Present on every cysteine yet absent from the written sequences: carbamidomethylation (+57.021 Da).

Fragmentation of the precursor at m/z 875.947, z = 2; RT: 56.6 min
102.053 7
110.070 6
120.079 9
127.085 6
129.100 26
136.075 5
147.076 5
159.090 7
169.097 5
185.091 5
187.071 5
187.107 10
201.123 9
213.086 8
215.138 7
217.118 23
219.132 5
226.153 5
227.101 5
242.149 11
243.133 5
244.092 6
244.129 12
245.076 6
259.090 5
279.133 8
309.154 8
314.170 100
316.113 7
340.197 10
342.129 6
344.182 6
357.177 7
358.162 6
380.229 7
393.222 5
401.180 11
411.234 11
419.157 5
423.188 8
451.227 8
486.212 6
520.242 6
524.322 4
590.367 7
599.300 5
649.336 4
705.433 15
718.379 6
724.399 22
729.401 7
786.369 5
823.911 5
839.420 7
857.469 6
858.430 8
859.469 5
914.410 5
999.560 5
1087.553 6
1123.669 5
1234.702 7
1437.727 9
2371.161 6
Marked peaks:
217.12 → y2
314.17 → y3
724.40 → y7
242.15 → b2
357.18 → b3
486.21 → b4
599.30 → b5
914.41 → b8
1437.73 → b13
102.05 → y1-H2O
316.11 → internal-DEA
340.20 → internal-PNK
358.16 → internal-DEI
411.23 → internal-PNKA
Putative IDs: {"LQDEIDEALPNKAPPT": "99%"}
Modifications: none; Elemental formula: C76H123N19O28; Matched intensity: 40%; Backbone bonds with an ion: 8 of 15

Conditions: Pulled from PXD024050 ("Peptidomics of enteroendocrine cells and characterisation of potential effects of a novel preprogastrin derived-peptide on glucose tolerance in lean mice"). The analysed material came from Mus musculus. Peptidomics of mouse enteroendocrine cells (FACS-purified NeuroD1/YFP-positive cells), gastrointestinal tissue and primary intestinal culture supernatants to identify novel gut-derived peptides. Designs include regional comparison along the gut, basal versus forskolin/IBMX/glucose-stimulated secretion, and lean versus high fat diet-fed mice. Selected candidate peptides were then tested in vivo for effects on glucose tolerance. FACS-sorted cells or tissue homogenised in 6 M guanidine HCl, 80% acetonitrile precipitation, HLB µElution SPE, reduction and alkylation; nano-flow LC-MS/MS on Q Exactive Plus, data-dependent acquisition, PEAKS identification. Sample preparation did not include digestion with a protease.